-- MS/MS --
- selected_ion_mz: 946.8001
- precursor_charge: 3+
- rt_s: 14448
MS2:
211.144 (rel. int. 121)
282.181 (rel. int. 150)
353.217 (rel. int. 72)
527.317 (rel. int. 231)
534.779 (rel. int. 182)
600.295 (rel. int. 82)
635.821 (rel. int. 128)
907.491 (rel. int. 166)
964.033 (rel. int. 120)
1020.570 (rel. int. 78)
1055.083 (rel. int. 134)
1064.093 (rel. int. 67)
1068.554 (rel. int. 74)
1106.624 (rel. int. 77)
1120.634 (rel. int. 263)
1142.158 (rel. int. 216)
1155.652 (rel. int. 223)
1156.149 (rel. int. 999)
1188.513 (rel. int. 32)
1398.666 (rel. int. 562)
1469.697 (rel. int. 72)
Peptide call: VADAAMKNPAVMAVAPITEMEGMLSYK, low, 60%; alternatively other, low, 40%
Fragment assignments: y10 at 1188.51 | y12 at 1398.67 | y13 at 1469.70 | b11 at 1068.55 | b11++ at 534.78 | b12++ at 600.30 | b13++ at 635.82 | API internal at 282.18

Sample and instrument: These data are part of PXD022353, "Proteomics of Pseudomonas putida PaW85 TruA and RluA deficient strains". Biological source: Pseudomonas putida KT2440. Experimental condition: strain: PaW85 (KT2440 isogenic); material: whole cells; genotype: truA deletion; medium: M9 glucose + casamino acids; time: mid-log phase. Digestion was done with trypsin. The data come from LTQ Orbitrap XL.